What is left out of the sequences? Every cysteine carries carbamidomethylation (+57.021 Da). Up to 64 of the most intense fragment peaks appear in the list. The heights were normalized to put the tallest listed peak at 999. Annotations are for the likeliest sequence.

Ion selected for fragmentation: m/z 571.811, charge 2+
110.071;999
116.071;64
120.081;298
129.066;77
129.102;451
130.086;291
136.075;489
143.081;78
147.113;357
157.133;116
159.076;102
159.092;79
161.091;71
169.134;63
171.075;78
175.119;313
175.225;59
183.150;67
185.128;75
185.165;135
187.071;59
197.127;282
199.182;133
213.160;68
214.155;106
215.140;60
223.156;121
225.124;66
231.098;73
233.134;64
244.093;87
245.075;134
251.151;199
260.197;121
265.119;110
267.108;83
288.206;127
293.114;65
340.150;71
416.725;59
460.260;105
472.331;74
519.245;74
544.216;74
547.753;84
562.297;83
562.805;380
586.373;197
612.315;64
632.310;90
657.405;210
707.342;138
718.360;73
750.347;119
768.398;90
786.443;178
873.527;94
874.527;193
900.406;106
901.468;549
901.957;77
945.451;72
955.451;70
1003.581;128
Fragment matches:
175.119  y1 +R
288.206  y2 +L
472.331  y4 +AL
586.373  y5 +N
657.405  y6 +A
786.443  y7 +E
901.468  y8 +D
225.124  b2-NH3
340.150  b3-NH3
214.155  a2
562.805  precursor-H2O 2+
Ranking:
  QLDEANALLR 0.99
Molecular formula: C48H83N15O17
Calculated monoisotopic mass: 1141.6091 Da
Explained intensity: 23%
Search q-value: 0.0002
Protein match: Rho-associated protein kinase 2 (Rock2, P70336)
Position in protein: 563-572
Observed mass: 1141.607 Da
Residues whose order the peaks leave open: Q1-L2, A7-L8

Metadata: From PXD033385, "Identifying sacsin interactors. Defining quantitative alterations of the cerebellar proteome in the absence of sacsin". Species listed for the study: Homo sapiens and Mus musculus. Conditions of this sample: strain: C57BL/6; material: cerebellum; genotype: wild type; extract: whole tissue lysate (8 M urea); method: Orbitrap Exploris 480. The protein sample was treated with trypsin for digestion. The experiment used HCD for fragmentation.